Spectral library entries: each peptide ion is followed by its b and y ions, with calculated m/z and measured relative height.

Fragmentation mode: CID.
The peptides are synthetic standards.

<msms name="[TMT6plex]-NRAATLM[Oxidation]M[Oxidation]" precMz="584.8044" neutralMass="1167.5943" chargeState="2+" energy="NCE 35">
<peak_mz>313.089 426.173 428.764 500.314 502.281 527.220 642.388 743.436 856.520 1003.556</peak_mz>
<height>187 62 250 125 999 62 125 125 250 187</height>
<ann>"y2" "y3" "b6(2+)" "b2" "b7(2+)" "y4" "b4" "b5" "b6" "b7"</ann>
</msms>

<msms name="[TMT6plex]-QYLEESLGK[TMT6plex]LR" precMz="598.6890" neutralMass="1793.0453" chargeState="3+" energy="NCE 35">
<peak_mz>175.119 288.203 351.745 358.229 408.287 451.803 516.324 521.292 580.845 634.376 637.388 645.461 702.482 718.919 753.932 763.419 810.474 815.566 892.461 902.598 979.493 1031.641 1149.599 1160.684 1273.768 1436.831</peak_mz>
<height>31 16 47 156 47 843 999 203 109 281 125 16 109 578 515 578 515 31 421 62 109 31 31 31 16 16</height>
<ann>"y1" "y2" "y4(2+)" "b1" "y5(2+)" "y6(2+)" "y7(2+)" "b2" "y8(2+)" "b3" "y9(2+)" "y3" "y4" "y10(2+)" "b9(2+)" "b4" "b10(2+)" "y5" "b5" "y6" "b6" "y7" "b8" "y8" "y9" "y10"</ann>
</msms>

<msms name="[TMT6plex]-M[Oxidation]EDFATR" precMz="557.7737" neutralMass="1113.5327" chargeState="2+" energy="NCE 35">
<peak_mz>175.119 347.204 377.206 494.272 506.248 609.299 621.275 738.342 768.344 839.381 940.428</peak_mz>
<height>60 10 30 999 50 80 559 40 40 70 80</height>
<ann>"y1" "y3" "b1" "y4" "b2" "y5" "b3" "y6" "b4" "b5" "b6"</ann>
</msms>

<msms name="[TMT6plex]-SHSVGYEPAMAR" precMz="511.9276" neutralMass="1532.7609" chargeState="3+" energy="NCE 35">
<peak_mz>175.119 227.634 246.156 271.150 273.147 317.202 320.684 349.195 377.197 419.200 430.727 448.234 454.261 495.248 497.245 540.761 541.293 543.775 545.286 579.293 640.362 644.813 674.329 680.332 697.383 837.392 860.446 894.414 989.489 993.482</peak_mz>
<height>20 40 40 150 200 10 180 300 50 10 260 80 140 839 50 20 120 30 999 40 80 10 200 40 70 70 40 350 70 20</height>
<ann>"y1" "b2(2+)" "y2" "b3(2+)" "y5(2+)" "b1" "b4(2+)" "b5(2+)" "y3" "y7(2+)" "b6(2+)" "y4" "b2" "b7(2+)" "y9(2+)" "y10(2+)" "b3" "b8(2+)" "y5" "b9(2+)" "b4" "b10(2+)" "y6" "b11(2+)" "b5" "y7" "b6" "y8" "b7" "y9"</ann>
</msms>

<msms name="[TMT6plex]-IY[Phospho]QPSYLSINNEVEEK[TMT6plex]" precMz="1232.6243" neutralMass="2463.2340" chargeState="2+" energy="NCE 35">
<peak_mz>376.276 505.318 586.284 602.325 634.361 645.841 702.383 714.343 733.429 783.914 811.395 827.430 862.472 875.957 898.427 976.515 1061.491 1090.558 1174.575 1203.642 1261.607 1290.674 1374.691 1403.758 1488.734 1566.821 1602.777 1653.853 1731.819 1750.906 1830.888 1878.965 1959.930</peak_mz>
<height>160 100 100 20 220 10 30 260 140 10 20 20 80 30 30 110 80 360 999 140 30 340 40 180 90 90 40 40 70 360 80 10 60</height>
<ann>"y1" "y2" "b2" "y8(2+)" "y3" "y9(2+)" "y10(2+)" "b3" "y4" "y11(2+)" "b4" "y12(2+)" "y5" "y13(2+)" "b5" "y6" "b6" "y7" "b7" "y8" "b8" "y9" "b9" "y10" "b10" "y11" "b11" "y12" "b12" "y13" "b13" "y14" "b14"</ann>
</msms>

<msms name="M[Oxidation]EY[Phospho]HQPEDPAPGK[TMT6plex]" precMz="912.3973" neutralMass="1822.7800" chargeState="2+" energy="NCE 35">
<peak_mz>376.276 520.115 530.350 601.387 612.207 652.843 657.174 698.440 774.358 785.232 813.467 838.880 882.285 1011.328 1039.562 1126.355 1167.621 1294.445 1304.680</peak_mz>
<height>40 10 310 20 70 30 50 999 90 330 80 20 80 50 440 639 30 80 10</height>
<ann>"y1" "b3" "y3" "y4" "b9(2+)" "y10(2+)" "b4" "y5" "y11(2+)" "b5" "y6" "y12(2+)" "b6" "b7" "y8" "b8" "y9" "b10" "y10"</ann>
</msms>

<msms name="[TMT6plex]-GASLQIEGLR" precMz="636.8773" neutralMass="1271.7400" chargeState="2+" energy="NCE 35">
<peak_mz>287.192 288.203 345.224 358.229 445.261 474.267 493.785 558.345 587.351 686.403 715.410 799.488 828.494 915.526 928.530 985.552 986.563 1098.636</peak_mz>
<height>80 20 549 100 180 60 30 200 90 809 100 400 120 230 999 380 120 220</height>
<ann>"b1" "y2" "y3" "b2" "b3" "y4" "y9(2+)" "b4" "y5" "b5" "y6" "b6" "y7" "y8" "b7" "b8" "y9" "b9"</ann>
</msms>

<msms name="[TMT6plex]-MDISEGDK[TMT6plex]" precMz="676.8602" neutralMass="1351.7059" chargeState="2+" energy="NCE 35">
<peak_mz>361.211 376.276 476.238 491.303 548.324 589.322 764.399 805.396 862.418 877.483 977.445 992.510</peak_mz>
<height>130 859 999 40 320 220 350 240 50 599 799 210</height>
<ann>"b1" "y1" "b2" "y2" "y3" "b3" "y5" "b5" "b6" "y6" "b7" "y7"</ann>
</msms>

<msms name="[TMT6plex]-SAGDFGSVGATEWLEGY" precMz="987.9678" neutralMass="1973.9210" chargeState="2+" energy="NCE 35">
<peak_mz>317.202 368.145 388.239 481.229 560.288 667.309 707.356 764.378 796.351 851.410 897.399 950.478 968.436 1007.500 1025.457 1078.537 1124.526 1179.584 1211.558 1268.579 1308.627 1415.648 1494.706 1530.675 1587.696 1607.790 1658.733</peak_mz>
<height>20 60 30 120 110 260 200 130 120 240 639 999 50 170 549 490 120 250 60 100 589 40 240 10 30 180 10</height>
<ann>"b1" "y3" "b2" "y4" "b4" "y5" "b5" "b6" "y6" "b7" "y7" "b8" "y8" "b9" "y9" "b10" "y10" "b11" "y11" "y12" "b12" "y13" "b13" "y14" "y15" "b14" "y16"</ann>
</msms>

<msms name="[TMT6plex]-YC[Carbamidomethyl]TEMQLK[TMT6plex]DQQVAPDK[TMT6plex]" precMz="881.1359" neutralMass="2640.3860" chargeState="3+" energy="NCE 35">
<peak_mz>376.276 393.234 491.303 553.264 588.355 654.312 659.393 743.935 756.901 758.461 783.354 800.477 814.415 864.506 886.520 914.395 930.027 942.473 992.008 994.548 1014.578 1027.526 1042.453 1045.072 1076.053 1125.087 1129.605 1133.566 1155.538 1486.863 1627.822</peak_mz>
<height>360 40 20 30 350 20 260 40 180 130 100 40 999 40 40 50 60 559 509 30 140 559 80 40 10 140 60 430 50 10 20</height>
<ann>"y1" "b1" "y2" "b2" "y3" "b3" "y4" "y9(2+)" "b8(2+)" "y5" "b4" "y10(2+)" "b9(2+)" "y11(2+)" "y6" "b5" "y12(2+)" "b11(2+)" "b12(2+)" "y13(2+)" "y7" "b13(2+)" "b6" "y14(2+)" "b14(2+)" "y15(2+)" "y8" "b15(2+)" "b7" "y9" "b9"</ann>
</msms>

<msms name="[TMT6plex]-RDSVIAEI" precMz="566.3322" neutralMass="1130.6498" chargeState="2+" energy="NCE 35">
<peak_mz>332.182 344.203 386.271 400.745 436.264 445.266 501.298 544.334 588.330 631.366 687.399 800.483 871.520 1000.562</peak_mz>
<height>10 40 90 170 280 30 999 20 10 10 40 90 90 40</height>
<ann>"y3" "b4(2+)" "b1" "b5(2+)" "b6(2+)" "y4" "b2" "y5" "b3" "y6" "b4" "b5" "b6" "b7"</ann>
</msms>

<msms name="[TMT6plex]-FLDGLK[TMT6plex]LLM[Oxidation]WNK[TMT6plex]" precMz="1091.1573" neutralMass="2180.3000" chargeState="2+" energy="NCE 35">
<peak_mz>376.276 377.239 490.323 605.350 623.402 662.371 676.398 679.944 703.933 760.475 775.455 788.986 823.433 846.502 903.523 936.517 1049.602 1132.713 1245.797 1358.881 1406.859 1505.917 1519.943 1576.965 1691.996 1805.076 1806.039</peak_mz>
<height>91 76 212 999 15 45 212 30 15 91 91 939 121 106 121 91 379 227 197 318 91 121 15 636 136 61 91</height>
<ann>"y1" "b1" "b2" "b3" "b7(2+)" "b4" "y3" "b8(2+)" "y7(2+)" "y8(2+)" "b5" "y9(2+)" "y4" "y10(2+)" "b11(2+)" "y5" "y6" "b6" "b7" "b8" "y7" "b9" "y8" "y9" "y10" "y11" "b11"</ann>
</msms>